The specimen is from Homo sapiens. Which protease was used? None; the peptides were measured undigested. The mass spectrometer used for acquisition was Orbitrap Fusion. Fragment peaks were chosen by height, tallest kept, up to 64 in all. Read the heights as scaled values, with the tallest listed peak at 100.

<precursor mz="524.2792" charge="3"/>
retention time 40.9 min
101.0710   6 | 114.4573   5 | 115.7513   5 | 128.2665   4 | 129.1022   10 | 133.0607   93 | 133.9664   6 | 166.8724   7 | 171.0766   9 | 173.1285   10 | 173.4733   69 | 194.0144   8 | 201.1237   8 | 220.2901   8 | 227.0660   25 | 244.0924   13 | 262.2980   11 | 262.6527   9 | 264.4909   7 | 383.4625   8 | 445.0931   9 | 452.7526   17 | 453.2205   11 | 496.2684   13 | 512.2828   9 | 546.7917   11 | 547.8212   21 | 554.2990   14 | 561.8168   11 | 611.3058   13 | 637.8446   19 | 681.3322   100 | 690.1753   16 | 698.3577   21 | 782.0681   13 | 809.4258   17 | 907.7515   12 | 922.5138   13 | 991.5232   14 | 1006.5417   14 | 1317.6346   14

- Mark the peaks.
  y1 +N 133.0607
b4 453.2205
b6 +LD 681.3322
b7 +K 809.4258
b8 +L 922.5138
b9++ +T 512.2828
b10++ +V 561.8168
y2-NH3 244.0924
b8-H2O++ 452.7526
int TV-CO 173.1285
int TV 201.1237
imm Q 101.0710

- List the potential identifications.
  1. [-17.0265]-QQGRLDKLTVTSQN - near certain, 99%

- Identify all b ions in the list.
  b4, b6, b7, b8, b9 and b10.